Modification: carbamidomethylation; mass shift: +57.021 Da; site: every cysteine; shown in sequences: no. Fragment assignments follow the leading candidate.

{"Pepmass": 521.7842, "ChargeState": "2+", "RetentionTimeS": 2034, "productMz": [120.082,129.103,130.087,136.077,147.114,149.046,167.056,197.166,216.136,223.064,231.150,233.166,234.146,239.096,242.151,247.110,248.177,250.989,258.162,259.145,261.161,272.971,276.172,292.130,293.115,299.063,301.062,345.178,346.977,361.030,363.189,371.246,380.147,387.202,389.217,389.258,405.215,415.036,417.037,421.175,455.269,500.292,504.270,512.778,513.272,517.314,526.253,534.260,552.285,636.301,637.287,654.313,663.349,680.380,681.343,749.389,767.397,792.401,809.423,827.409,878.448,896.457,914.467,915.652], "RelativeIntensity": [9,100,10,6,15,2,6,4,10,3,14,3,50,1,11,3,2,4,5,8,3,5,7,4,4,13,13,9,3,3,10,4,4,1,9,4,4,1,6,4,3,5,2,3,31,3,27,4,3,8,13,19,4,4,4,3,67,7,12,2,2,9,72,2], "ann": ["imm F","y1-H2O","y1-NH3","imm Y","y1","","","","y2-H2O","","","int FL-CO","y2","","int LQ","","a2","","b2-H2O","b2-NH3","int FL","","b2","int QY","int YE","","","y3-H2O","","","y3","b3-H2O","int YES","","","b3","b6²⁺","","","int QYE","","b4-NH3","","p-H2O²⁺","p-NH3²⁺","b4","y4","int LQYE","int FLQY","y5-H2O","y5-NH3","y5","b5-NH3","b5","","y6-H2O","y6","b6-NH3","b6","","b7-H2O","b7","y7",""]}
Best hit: KFLQYESK [almost certain, 99%]
Calculated monoisotopic mass: 1041.5495 Da; Error: +4.2 ppm; Matched intensity: 85%; Bonds covered: 7 of 7; Species: Homo sapiens; Measured neutral mass: 1041.554 Da; Order not shown by the fragments: none

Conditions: Source species: Homo sapiens. Fragmented by HCD.